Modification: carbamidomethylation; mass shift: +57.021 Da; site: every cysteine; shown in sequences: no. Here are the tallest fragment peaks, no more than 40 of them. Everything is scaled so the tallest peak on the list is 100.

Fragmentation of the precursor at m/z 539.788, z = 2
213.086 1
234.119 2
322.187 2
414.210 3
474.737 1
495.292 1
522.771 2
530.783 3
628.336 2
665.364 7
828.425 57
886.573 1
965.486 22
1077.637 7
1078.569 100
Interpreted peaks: 322.187 = y2; 414.210 = b3; 474.737 = y6-NH3++; 530.783 = prec-H2O++; 628.336 = b4; 665.364 = y4; 828.425 = y5; 965.486 = y6; 1078.569 = prec
Best match: LHYK[hydroxyisobutyryl]EFR, probability 90%
Chemical formula: C51H75N13O13
Calculated mass: 1077.5607 Da
Matched intensity: 93%
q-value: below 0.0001
Source protein: Calcium uptake protein 2, mitochondrial (Micu2, Q8CD10)
Species: Mus musculus
Precursor neutral mass: 1077.561 Da

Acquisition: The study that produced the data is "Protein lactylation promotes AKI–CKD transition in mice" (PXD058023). Sample from Mus musculus. Conditions of this sample: material: kidney. Proteolysis: trypsin. Note that the instrument was timsTOF Pro. Where isotope peaks gave a fragment's charge, it was converted to its singly charged m/z.